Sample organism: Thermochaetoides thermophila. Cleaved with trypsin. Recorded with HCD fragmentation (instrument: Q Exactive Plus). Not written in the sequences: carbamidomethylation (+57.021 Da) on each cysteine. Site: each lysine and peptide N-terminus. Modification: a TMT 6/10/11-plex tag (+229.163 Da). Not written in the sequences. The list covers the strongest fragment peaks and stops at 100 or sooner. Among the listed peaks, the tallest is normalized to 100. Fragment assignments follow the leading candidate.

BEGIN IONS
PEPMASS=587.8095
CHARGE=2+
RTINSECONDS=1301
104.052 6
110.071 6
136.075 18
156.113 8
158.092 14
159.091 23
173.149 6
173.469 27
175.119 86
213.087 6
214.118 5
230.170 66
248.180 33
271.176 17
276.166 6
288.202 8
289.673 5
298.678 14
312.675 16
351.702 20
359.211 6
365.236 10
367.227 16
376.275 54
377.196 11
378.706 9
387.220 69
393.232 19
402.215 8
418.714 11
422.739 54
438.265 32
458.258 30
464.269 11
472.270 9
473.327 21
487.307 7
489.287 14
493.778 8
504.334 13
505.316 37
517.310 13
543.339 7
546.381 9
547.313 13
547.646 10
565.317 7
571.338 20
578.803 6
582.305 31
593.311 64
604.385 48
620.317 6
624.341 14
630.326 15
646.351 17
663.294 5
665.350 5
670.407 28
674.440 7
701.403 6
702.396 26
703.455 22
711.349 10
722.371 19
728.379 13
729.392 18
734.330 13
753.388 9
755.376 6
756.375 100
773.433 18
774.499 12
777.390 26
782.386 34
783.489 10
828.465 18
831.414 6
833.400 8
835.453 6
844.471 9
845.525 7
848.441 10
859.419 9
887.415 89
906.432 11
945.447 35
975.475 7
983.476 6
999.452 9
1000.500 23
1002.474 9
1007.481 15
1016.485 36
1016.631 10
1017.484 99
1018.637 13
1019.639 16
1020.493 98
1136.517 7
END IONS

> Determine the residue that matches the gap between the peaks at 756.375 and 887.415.
The difference is 131.040, which corresponds to methionine (M), residue mass 131.040.

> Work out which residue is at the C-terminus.
Arginine (R).

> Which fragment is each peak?
m/z 175.12: y_1
m/z 288.20: y_2
m/z 582.31: y_4
m/z 711.35: y_5
m/z 782.39: y_6
m/z 393.23: b_1
m/z 464.27: b_2
m/z 593.31: b_3
m/z 756.38: b_4
m/z 887.42: b_5
m/z 1000.50: b_6
m/z 158.09: y_1-NH3
m/z 271.18: y_2-NH3
m/z 402.22: y_3-NH3
m/z 365.24: a_1
m/z 565.32: a_3
m/z 728.38: a_4
m/z 859.42: a_5
m/z 578.80: parent-H2O^2
m/z 104.05: imm(M)
m/z 136.08: imm(Y)
m/z 230.17: cleaved tag

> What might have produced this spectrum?
- YAEYMLR - 99%

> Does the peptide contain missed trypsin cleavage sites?
None present.